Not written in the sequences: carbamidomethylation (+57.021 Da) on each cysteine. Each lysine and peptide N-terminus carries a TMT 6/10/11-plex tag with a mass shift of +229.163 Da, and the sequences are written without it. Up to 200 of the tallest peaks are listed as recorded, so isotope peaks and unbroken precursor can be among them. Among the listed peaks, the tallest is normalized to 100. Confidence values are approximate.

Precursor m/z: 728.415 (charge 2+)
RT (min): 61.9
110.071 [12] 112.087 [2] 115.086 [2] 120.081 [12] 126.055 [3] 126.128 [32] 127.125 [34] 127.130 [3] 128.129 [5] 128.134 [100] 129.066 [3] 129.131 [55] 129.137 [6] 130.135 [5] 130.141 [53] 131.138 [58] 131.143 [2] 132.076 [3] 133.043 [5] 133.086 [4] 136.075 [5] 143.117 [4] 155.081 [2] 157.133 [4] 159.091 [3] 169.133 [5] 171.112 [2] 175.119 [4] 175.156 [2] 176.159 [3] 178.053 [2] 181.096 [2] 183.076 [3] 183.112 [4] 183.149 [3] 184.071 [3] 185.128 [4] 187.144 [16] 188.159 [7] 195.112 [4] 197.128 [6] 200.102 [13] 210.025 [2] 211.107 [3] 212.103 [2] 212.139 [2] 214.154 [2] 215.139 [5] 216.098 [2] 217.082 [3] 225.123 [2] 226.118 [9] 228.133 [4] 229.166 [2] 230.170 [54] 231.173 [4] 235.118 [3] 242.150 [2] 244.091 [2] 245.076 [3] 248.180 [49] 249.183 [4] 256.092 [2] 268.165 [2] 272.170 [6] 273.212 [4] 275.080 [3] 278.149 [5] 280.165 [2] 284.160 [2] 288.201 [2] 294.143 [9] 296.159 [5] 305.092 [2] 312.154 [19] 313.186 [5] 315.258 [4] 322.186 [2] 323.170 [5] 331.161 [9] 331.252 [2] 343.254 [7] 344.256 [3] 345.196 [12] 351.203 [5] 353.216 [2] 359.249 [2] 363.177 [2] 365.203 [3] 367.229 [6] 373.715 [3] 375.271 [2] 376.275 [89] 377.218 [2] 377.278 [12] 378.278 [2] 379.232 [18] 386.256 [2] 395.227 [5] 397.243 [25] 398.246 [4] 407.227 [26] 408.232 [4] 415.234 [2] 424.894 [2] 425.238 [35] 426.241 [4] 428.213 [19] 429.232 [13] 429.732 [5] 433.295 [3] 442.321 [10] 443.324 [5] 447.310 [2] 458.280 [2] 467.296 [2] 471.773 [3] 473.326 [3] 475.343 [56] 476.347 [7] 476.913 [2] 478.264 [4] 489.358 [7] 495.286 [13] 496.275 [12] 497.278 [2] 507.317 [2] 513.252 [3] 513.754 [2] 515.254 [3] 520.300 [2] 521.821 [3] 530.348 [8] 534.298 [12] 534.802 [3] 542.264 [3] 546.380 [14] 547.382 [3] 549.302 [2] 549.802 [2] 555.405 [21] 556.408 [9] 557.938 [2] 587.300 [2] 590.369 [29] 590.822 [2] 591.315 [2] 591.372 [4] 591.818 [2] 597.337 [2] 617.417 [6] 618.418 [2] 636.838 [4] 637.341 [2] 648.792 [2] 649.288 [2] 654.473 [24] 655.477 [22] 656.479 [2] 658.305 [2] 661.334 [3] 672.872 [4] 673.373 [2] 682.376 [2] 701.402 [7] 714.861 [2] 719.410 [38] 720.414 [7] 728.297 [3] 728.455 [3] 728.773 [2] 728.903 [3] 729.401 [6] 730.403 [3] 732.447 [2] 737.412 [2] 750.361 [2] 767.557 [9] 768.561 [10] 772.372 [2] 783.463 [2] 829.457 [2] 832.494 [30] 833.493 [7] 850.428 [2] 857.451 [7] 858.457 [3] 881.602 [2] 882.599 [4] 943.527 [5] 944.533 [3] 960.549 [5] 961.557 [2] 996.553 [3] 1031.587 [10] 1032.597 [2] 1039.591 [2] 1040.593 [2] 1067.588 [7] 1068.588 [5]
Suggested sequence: EHVEDAVAK [85%]
Mods: only the fixed ones
Calculated mass: 1454.8135 Da
Backbone bonds with an ion: 6 of 8
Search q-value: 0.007
Observed mass: 1454.815 Da
Peak annotations: reporter ion at 128.134, y_1 at 376.275, reporter ion at 131.138, reporter ion at 129.131, tag ion at 230.170, reporter ion at 130.141, prec-H2O^2 at 719.410, reporter ion at 127.125, reporter ion at 126.128, y_3 at 546.380, b_2 at 496.275, immonium H at 110.071, y_1 13C at 377.278, reporter ion at 129.137, y_4 at 617.417, reporter ion at 130.135, y_7-NH3 at 943.527, reporter ion at 128.129, y_7 at 960.549, b_2-H2O at 478.264, tag ion 13C at 231.173, reporter ion at 127.130, y_7-H2O^2 at 471.773, y_3 13C at 547.382, y_7-NH3 13C at 944.533, b_2 13C at 497.278, y_5 at 732.447, y_1 13C2 at 378.278, y_1-NH3 at 359.249, reporter ion at 131.143, y_4 13C at 618.418, y_2 at 447.310, y_7 13C at 961.557

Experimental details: enzyme=trypsin.